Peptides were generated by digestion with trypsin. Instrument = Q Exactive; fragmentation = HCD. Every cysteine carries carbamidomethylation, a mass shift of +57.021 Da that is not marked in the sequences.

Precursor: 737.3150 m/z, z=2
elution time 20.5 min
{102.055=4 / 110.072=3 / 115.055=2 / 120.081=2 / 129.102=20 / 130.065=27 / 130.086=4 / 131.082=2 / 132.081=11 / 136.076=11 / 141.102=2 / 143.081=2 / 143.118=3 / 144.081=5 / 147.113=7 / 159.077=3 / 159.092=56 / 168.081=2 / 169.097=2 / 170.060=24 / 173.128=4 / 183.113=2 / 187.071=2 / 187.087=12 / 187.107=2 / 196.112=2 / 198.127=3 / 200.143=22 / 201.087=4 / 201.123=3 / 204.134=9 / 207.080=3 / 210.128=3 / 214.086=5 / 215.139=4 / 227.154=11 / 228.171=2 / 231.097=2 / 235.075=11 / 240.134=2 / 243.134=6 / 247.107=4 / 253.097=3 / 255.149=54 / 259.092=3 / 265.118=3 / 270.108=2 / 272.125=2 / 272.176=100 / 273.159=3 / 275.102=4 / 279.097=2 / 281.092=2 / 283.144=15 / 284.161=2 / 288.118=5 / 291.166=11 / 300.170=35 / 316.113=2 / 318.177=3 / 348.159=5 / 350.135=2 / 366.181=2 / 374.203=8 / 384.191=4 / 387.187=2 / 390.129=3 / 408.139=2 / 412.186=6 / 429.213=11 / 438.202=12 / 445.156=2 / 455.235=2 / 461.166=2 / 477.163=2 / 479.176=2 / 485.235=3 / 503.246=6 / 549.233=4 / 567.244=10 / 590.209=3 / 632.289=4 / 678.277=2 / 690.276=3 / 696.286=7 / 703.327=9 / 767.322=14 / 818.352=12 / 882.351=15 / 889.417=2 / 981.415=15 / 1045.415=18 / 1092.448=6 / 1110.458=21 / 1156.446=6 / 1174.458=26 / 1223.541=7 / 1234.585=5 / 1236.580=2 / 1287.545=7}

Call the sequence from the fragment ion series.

The precursor appears at m/z 737.3150 with charge 2+; its neutral mass is 1472.615 Da.

y ladder, starting at 19.018 for water plus a proton, read from the C-terminus:
y1 147.113: +128.095 = K
y2 204.134: +57.021 = G
y3 291.166: +87.032 = S
y4 438.202: +147.036 = M(+15.99)
y5 567.244: +129.042 = E
y6 696.286: +129.042 = E
y7 767.322: +71.036 = A
y8 882.351: +115.029 = D
y9 1045.415: +163.064 = Y
y10 1174.458: +129.043 = E
y11 1287.545: +113.087 = L/I
Spacing between the final y ion and MH+: 186.08 = W

b ladder, read from the N-terminal end, beginning with a proton (1.007):
b2 300.170: +299.163 = possibly L/I + W (order not shown)
b3 429.213: +129.043 = E

Matched peptide: WLEYDAEEM[+15.9949]SGK. Calculated mass: 1472.613 Da. Telling L from I takes more than these masses.

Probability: 99%
Labelled peaks: {"102.06": "imm E", "129.10": "y1-H2O", "130.09": "y1-NH3", "136.08": "imm Y", "147.11": "y1", "159.08": "int DA-CO", "159.09": "imm W", "187.07": "int DA", "187.11": "y2-NH3", "201.09": "int AE", "204.13": "y2", "207.08": "int M[+15.9949]S-CO", "215.14": "int LE-CO", "231.10": "int EE-CO", "235.08": "int M[+15.9949]S", "243.13": "int LE", "259.09": "int EE", "272.18": "a2", "273.16": "y3-H2O", "279.10": "int YD", "291.17": "y3", "300.17": "b2", "316.11": "int DAE", "350.14": "int YDA", "374.20": "y4-CH4SO", "390.13": "int EYD-H2O", "408.14": "int EYD", "429.21": "b3", "438.20": "y4", "445.16": "int DAEE", "477.16": "int AEEM[+15.9949]", "479.18": "int EYDA", "503.25": "y5-CH4SO", "549.23": "y5-H2O", "567.24": "y5", "632.29": "y6-CH4SO", "678.28": "y6-H2O", "696.29": "y6", "703.33": "y7-CH4SO", "767.32": "y7", "818.35": "y8-CH4SO", "882.35": "y8", "981.42": "y9-CH4SO", "1045.42": "y9", "1110.46": "y10-CH4SO", "1156.45": "y10-H2O", "1174.46": "y10", "1223.54": "y11-CH4SO", "1287.55": "y11"}